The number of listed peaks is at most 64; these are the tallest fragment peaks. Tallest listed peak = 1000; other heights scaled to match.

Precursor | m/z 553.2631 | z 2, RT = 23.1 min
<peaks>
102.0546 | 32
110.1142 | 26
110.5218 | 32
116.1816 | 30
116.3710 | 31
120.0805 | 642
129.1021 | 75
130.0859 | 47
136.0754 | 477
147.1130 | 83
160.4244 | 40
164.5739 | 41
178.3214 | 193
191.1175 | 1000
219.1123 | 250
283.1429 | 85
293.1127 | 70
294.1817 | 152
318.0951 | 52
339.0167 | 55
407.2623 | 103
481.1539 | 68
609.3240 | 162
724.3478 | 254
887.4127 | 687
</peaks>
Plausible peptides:
1. AFYDSDLFK (high)
PTMs: none
Mass error: -1.0 ppm
Explained intensity: 86%
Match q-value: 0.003
Neutral mass: 1104.512 Da
Peak assignments: 191.1175 (a2), 887.4127 (y7), 120.0805 (imm(F)), 136.0754 (imm(Y)), 724.3478 (y6), 219.1123 (b2), 609.3240 (y5), 294.1817 (y2), 407.2623 (y3), 147.1130 (y1), 129.1021 (y1-H2O), 481.1539 (YDSD internal), 318.0951 (DSD internal), 130.0859 (y1-NH3)

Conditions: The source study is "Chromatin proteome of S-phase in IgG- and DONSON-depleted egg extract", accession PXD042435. The sample comes from Xenopus laevis. Sample conditions: material: egg extract replicating chromatin; fraction: band 06. Enzyme: trypsin. Instrument for these spectra: Orbitrap Fusion Lumos.